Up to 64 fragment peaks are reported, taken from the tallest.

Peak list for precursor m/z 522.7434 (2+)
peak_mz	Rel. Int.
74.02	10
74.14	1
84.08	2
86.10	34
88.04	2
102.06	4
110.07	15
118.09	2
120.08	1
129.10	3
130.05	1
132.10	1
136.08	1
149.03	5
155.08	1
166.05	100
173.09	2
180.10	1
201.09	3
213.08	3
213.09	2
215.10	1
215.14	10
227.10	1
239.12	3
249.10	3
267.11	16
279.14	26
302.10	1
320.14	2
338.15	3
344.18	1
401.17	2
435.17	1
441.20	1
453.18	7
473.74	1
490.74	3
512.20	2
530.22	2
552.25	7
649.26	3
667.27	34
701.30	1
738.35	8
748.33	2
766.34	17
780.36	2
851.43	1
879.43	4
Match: HEADVDVLM(+15.99)
Confidence in the match: confident, 99%
Alternative assignments: none close
Formula: C43H69N11O17S; Theoretical neutral mass: 1043.4594 Da; Share of listed intensity explained: 86%; Source protein: Protein FAM199X (FAM199X, Q6PEV8); Position in protein: 380-388; Precursor neutral mass: 1043.472 Da; Stretches of unproven order: H1-E2
What each peak is: immonium L/I 86.10, immonium D 88.04, immonium E 102.06, immonium H 110.07, y1 166.05, EA-CO internal 173.09, EA internal 201.09, DV internal 215.10, y2-CH4SO 215.14, a2 239.12, b2-H2O 249.10, b2 267.11, y2 279.14, b3-H2O 320.14, b3 338.15, ADVD internal 401.17, b4-H2O 435.17, b4 453.18, precursor-CH4SO++ 490.74, b5 552.25, b6-H2O 649.26, b6 667.27, a7 738.35, b7-H2O 748.33, b7 766.34, a8 851.43, b8 879.43

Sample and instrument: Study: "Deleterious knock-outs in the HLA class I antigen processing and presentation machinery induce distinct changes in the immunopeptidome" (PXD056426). The sample comes from Homo sapiens. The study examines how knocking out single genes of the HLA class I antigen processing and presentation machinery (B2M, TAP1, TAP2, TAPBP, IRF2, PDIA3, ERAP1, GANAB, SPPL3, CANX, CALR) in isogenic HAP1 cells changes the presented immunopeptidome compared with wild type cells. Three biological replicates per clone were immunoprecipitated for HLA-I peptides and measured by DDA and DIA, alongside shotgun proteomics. Conditions of this sample: strain: HAP1; material: cultured cells; extract: HLA class I immunopeptides (W6/32 immunoprecipitation). Digestion enzyme: none used. Which instrument and fragmentation? Q Exactive HF and HCD.